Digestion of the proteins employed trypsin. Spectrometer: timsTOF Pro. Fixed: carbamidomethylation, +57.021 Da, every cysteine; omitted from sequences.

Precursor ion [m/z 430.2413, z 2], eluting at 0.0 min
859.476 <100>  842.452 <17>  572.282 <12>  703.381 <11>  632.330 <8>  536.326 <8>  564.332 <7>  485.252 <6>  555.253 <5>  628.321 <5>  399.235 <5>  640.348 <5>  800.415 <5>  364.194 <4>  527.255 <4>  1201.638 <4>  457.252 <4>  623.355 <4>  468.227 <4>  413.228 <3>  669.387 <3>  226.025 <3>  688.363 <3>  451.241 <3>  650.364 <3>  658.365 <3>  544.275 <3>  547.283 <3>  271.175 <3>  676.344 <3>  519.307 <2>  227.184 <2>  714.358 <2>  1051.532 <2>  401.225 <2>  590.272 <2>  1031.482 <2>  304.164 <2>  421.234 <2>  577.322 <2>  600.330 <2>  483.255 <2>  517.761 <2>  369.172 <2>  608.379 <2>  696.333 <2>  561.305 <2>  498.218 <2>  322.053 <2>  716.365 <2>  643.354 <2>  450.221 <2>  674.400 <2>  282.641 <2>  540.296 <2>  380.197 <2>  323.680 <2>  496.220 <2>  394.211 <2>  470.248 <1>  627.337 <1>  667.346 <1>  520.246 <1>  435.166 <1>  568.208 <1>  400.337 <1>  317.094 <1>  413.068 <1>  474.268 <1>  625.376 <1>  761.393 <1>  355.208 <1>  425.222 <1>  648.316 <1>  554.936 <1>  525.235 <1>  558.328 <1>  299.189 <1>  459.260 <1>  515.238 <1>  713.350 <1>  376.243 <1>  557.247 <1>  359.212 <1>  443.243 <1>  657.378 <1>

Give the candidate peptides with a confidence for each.
RAAGESIR
How sure: confident
Not ruled out: none close

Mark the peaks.
299.189: b3
468.227: b5-NH3
485.252: b5
544.275: y5-NH3
555.253: b6-NH3
561.305: y5
572.282: b6
703.381: y7

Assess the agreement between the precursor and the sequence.
Computed m/z 430.2409, giving +1.0 ppm error.

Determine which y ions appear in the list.
y5 and y7.